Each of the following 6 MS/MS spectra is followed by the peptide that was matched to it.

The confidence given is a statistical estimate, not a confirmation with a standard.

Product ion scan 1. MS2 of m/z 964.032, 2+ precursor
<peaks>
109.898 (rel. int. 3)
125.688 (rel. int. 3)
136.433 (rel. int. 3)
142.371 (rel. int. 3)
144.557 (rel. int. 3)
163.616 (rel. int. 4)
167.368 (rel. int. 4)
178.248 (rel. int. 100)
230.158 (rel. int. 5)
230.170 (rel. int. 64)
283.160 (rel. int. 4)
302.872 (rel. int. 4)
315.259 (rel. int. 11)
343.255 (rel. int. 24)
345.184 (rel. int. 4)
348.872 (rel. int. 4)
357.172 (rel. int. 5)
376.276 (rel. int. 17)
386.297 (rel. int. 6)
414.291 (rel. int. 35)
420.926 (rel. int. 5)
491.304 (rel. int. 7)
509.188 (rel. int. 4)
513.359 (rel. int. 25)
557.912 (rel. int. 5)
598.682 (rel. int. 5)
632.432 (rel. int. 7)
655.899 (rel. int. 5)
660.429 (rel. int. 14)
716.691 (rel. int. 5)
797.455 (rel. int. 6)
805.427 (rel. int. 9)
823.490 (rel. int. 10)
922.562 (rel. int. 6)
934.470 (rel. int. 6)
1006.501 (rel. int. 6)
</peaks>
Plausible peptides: {"[TMT6plex]-IAVFYVAEGQEDK[TMT6plex]": "confident"}
Peaks accounted for:
y1: 376.276
y2: 491.304
y5: 805.427
y6: 934.470
b1: 343.255
b2: 414.291
b3: 513.359
b4: 660.429
b5: 823.490
b6: 922.562
a1: 315.259
a2: 386.297
a4: 632.432
whole tag: 230.170

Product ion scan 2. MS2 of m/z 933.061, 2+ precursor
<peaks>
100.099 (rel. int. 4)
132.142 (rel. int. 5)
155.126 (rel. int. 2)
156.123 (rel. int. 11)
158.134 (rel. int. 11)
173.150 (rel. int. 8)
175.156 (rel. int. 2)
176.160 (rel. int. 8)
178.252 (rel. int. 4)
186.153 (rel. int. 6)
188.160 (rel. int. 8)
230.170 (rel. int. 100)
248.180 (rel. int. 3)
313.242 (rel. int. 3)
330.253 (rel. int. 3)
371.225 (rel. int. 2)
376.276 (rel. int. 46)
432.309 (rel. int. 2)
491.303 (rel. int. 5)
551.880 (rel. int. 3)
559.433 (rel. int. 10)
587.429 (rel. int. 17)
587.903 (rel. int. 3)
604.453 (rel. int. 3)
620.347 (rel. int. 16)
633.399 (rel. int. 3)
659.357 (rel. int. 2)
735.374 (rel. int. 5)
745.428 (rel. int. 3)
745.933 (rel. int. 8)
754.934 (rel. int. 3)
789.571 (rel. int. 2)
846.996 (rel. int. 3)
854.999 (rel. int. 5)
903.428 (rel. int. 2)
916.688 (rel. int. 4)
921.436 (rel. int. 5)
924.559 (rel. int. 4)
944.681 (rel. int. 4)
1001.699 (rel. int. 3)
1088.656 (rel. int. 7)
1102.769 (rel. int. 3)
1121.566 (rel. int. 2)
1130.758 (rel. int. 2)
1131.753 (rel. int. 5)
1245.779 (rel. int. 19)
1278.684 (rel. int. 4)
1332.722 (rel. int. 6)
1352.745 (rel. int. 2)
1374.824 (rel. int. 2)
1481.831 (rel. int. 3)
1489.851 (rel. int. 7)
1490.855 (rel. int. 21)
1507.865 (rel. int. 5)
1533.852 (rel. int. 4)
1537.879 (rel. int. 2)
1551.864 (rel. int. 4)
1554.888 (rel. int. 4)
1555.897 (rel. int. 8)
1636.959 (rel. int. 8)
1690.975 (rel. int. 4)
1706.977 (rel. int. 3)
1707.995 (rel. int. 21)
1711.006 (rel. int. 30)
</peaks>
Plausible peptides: {"[TMT6plex]-K[TMT6plex]K[TMT6plex]GEDEDK[TMT6plex]": "confident"}
Peaks accounted for:
y1: 376.276
y2: 491.303
y3: 620.347
y4: 735.374
y6: 921.436
y7: 1278.684
b1: 587.429
b2: 944.681
b4: 1130.758
b5: 1245.779
b6: 1374.824
b7: 1489.851
b7 2+: 745.428
y6-H2O: 903.428
a1: 559.433
a2: 916.688
internal K[TMT6plex]GED: 659.357
whole tag: 230.170

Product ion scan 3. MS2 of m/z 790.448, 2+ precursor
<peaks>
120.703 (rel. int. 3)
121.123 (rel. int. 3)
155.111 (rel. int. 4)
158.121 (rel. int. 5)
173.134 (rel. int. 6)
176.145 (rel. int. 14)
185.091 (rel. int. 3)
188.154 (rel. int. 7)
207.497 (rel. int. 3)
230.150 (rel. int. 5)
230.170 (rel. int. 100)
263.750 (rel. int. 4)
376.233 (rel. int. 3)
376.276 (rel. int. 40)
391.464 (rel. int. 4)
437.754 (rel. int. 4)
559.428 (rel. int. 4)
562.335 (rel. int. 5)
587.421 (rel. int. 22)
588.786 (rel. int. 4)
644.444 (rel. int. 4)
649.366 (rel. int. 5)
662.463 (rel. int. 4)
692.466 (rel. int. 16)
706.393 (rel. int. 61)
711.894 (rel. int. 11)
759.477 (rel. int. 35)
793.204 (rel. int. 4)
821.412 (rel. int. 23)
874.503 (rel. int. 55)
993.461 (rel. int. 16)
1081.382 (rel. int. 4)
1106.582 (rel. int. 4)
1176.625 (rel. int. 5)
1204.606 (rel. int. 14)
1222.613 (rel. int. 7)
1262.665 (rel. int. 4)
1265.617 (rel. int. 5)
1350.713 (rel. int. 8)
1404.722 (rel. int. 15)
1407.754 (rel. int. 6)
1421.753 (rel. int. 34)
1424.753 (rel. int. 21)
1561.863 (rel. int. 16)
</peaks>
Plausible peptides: {"[TMT6plex]-K[TMT6plex]GDDGSGEK[TMT6plex]": "confident"}
Peaks accounted for:
y1: 376.276
y3: 562.335
y4: 649.366
y5: 706.393
y6: 821.412
y8: 993.461
b1: 587.421
b2: 644.444
b3: 759.477
b4: 874.503
b4 2+: 437.754
b8: 1204.606
a1: 559.428
whole tag: 230.170

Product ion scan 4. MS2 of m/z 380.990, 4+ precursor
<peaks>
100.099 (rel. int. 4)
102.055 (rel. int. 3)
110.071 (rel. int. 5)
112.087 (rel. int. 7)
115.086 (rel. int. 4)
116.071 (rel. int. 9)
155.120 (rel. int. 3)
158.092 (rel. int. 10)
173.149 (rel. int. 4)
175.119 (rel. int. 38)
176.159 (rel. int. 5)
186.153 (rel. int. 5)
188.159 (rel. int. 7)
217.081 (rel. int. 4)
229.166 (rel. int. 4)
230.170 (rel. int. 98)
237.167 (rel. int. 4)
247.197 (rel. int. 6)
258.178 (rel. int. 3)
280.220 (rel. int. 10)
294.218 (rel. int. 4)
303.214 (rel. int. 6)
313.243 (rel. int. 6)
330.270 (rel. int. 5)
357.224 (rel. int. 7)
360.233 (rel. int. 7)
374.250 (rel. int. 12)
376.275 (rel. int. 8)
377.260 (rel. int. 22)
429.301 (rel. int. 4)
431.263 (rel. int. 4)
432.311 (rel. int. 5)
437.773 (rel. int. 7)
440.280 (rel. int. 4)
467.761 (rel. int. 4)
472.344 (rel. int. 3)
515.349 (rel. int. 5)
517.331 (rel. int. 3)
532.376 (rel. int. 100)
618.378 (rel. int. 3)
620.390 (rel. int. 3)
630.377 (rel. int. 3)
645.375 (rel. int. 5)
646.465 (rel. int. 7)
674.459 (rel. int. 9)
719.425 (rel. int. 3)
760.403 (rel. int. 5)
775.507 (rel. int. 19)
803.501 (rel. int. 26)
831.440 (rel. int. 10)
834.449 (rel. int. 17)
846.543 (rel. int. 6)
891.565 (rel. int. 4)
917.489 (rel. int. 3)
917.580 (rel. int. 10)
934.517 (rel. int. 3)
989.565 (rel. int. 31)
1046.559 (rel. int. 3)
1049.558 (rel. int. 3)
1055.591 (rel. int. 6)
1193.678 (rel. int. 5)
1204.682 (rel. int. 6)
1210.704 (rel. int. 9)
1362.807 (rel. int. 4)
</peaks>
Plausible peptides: {"[TMT6plex]-K[TMT6plex]SEADK[TMT6plex]R": "confident"}
Peaks accounted for:
y1: 175.119
y2: 532.376
y6: 934.517
y6 2+: 467.761
b1 2+: 294.218
b2: 674.459
b3: 803.501
b4 2+: 437.773
b5: 989.565
y1-NH3: 158.092
y2-NH3: 515.349
y2-NH3 2+: 258.178
y3-NH3: 630.377
y6-NH3: 917.489
a2: 646.465
a3: 775.507
internal SE: 217.081
Imm-E: 102.055
Imm-R-NH3: 112.087
whole tag: 230.170

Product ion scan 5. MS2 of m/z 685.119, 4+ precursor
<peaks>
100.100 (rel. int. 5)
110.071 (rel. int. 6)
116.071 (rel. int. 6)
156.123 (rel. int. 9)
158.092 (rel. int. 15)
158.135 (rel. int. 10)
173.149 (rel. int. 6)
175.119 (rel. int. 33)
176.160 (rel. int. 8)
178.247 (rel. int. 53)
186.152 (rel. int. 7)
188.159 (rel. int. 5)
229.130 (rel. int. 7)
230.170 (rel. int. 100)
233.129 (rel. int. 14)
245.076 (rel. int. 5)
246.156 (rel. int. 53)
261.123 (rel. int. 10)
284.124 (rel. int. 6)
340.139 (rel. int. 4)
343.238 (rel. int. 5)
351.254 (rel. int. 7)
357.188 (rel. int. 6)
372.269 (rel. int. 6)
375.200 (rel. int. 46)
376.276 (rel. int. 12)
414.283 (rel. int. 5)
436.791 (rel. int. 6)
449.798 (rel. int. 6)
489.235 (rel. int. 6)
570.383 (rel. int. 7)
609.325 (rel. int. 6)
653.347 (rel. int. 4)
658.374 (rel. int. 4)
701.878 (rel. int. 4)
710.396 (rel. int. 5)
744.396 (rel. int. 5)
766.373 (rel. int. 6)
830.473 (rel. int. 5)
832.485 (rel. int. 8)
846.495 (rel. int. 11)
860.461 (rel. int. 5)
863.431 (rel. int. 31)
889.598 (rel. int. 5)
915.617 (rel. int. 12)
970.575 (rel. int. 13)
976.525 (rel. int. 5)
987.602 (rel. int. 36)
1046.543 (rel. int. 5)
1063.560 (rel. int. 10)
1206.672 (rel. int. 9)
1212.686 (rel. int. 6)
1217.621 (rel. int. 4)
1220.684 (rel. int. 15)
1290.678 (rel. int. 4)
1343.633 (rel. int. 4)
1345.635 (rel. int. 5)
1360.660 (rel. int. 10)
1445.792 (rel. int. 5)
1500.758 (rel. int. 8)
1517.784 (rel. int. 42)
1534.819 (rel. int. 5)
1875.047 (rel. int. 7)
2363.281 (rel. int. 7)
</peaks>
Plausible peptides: {"[TMT6plex]-K[TMT6plex]REDC[Carbamidomethyl]SPADK[TMT6plex]PYIDEAR": "confident"}
Peaks accounted for:
y1: 175.119
y2: 246.156
y3: 375.200
y6: 766.373
y7: 863.431
y8: 1220.684
b2 2+: 372.269
b3 2+: 436.791
b4: 987.602
b8 2+: 701.878
b9: 1517.784
b10: 1875.047
b14: 2363.281
y1-NH3: 158.092
y2-NH3: 229.130
y3-H2O: 357.188
b4-NH3: 970.575
b6-NH3 2+: 609.325
b9-NH3: 1500.758
internal PY-CO: 233.129
internal ED: 245.076
internal PY: 261.123
internal PAD: 284.124
internal PYID: 489.235
whole tag: 230.170

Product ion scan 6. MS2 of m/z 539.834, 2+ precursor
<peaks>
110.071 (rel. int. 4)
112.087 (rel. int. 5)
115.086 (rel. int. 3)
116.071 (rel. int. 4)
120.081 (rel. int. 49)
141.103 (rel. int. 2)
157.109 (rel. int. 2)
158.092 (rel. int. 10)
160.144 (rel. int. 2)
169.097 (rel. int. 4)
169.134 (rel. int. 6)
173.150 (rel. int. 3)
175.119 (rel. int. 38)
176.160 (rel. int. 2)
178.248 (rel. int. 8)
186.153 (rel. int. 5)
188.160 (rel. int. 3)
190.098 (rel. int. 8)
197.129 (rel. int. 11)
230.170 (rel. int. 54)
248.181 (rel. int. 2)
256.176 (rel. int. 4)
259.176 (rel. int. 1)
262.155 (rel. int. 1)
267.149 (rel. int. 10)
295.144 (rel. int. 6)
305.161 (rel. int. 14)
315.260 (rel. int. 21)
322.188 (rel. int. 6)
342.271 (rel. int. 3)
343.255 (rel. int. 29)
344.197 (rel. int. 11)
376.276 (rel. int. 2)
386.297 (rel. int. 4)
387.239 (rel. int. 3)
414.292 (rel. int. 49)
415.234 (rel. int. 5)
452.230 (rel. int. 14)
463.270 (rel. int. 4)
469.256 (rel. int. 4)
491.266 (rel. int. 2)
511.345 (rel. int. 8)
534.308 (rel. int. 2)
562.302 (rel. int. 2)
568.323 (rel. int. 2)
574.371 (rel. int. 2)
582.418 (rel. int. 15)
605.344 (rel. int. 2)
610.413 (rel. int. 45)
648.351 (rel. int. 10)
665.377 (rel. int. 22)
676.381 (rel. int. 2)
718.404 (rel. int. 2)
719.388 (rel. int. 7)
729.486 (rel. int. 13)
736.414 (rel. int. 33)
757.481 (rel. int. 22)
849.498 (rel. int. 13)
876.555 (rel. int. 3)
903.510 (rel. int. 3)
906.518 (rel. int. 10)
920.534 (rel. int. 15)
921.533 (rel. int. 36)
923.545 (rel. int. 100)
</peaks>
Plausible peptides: {"[TMT6plex]-IAPVFFR": "confident"}
Peaks accounted for:
y1: 175.119
y2: 322.188
y3: 469.256
y4: 568.323
y5: 665.377
y6: 736.414
b1: 343.255
b2: 414.292
b3: 511.345
b4: 610.413
b5: 757.481
y1-H2O: 157.109
y1-NH3: 158.092
y2-NH3: 305.161
y3-NH3: 452.230
y5-NH3: 648.351
y6-NH3: 719.388
a1: 315.260
a2: 386.297
a4: 582.418
a5: 729.486
internal AP-CO: 141.103
internal AP: 169.097
internal PV-CO: 169.134
internal PV: 197.129
internal FF-CO: 267.149
internal FF: 295.144
internal PVF: 344.197
internal APVF: 415.234
internal PVFF: 491.266
Imm-R-NH3: 112.087
Imm-F: 120.081
whole tag: 230.170

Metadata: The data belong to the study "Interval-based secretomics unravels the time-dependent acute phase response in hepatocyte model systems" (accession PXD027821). Sample: Homo sapiens. Enzymatic digestion was performed using trypsin. Acquisition instrument: Q Exactive.